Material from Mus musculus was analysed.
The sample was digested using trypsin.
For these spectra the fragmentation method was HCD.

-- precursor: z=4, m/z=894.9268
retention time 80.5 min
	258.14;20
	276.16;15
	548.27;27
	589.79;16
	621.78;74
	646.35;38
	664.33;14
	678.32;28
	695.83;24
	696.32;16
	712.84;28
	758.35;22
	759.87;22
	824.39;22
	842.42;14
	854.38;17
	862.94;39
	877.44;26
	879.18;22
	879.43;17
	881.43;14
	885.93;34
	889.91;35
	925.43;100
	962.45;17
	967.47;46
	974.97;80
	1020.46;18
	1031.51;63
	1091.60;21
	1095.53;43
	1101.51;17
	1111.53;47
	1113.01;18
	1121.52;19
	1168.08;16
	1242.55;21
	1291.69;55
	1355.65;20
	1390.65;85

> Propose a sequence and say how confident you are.
#1 DVM[Oxidation]QNHLLQM[Oxidation]LC[Carbamidomethyl]LVAMEKPATTGSDDVRDEK (confidence 99%)

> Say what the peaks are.
276.16: y2 +EK, 646.35: y5 +VRD, 1020.46: y9, 1121.52: y10 +T, 1390.65: y13 +PAT, 695.83: y13²⁺, 759.87: y14²⁺ +K, 824.39: y15²⁺ +E, 889.91: y16²⁺ +M, 925.43: y17²⁺ +A, 974.97: y18²⁺ +V, 1031.51: y19²⁺ +L, 1111.53: y20²⁺ +C[Carbamidomethyl], 1168.08: y21²⁺ +L, 854.38: b7, 967.47: b8 +L, 1095.53: b9 +Q, 548.27: b9²⁺, 1242.55: b10 +M[Oxidation], 621.78: b10²⁺, 1355.65: b11 +L, 678.32: b11²⁺, 758.35: b12²⁺ +C[Carbamidomethyl], 258.14: y2-H2O

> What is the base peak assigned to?
The peak at m/z 925.43 is y17²⁺: the last 17 residues (AMEKPATTGSDDVRDEK), charge 2+.

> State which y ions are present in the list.
y2, y5, y9, y10, y13, y14, y15, y16, y17, y18, y19, y20 and y21.

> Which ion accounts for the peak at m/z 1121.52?
Ion: y10. m/z: 1121.52. Corresponds to the last 10 residues (TGSDDVRDEK), charge 1+.